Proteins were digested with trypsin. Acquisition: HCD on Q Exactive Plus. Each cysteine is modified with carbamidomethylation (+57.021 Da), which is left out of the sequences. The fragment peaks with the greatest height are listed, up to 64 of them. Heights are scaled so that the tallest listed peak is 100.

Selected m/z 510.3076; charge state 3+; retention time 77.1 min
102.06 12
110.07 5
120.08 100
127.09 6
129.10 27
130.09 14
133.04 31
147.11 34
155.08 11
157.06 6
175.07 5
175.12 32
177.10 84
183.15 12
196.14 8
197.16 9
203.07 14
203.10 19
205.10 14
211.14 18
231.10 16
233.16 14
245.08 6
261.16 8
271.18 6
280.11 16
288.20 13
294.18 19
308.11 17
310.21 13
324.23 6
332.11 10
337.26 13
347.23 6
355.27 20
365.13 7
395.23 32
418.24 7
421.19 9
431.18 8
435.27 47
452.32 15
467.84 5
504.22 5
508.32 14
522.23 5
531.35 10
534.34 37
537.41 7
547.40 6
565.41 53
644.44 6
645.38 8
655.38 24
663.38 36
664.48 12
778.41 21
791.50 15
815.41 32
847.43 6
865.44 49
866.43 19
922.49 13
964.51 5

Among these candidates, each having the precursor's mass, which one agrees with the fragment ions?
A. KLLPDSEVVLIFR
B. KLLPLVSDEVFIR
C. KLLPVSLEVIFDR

Choose B, KLLPLVSDEVFIR. Totals of matched b and y ions: 4 for A, 12 for B and 4 for C.

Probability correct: 0.99
Peak identities: 102.06 imm E, 120.08 imm F, 175.07 internal-SD-CO, 175.12 y1, 183.15 internal-LP-CO, 203.07 internal-SD, 211.14 internal-LP, 233.16 internal-FI-CO, 245.08 internal-DE, 261.16 internal-FI, 271.18 y2-NH3, 288.20 y2, 310.21 internal-PLV, 324.23 b6-NH3^2+, 332.11 internal-SDE, 337.26 b3-H2O, 355.27 b3, 418.24 y3-NH3, 435.27 y3, 452.32 b4, 534.34 y4, 537.41 a5, 547.40 b5-H2O, 565.41 b5, 645.38 y5-H2O, 663.38 y5, 664.48 b6, 778.41 y6, 847.43 y7-H2O, 865.44 y7, 964.51 y8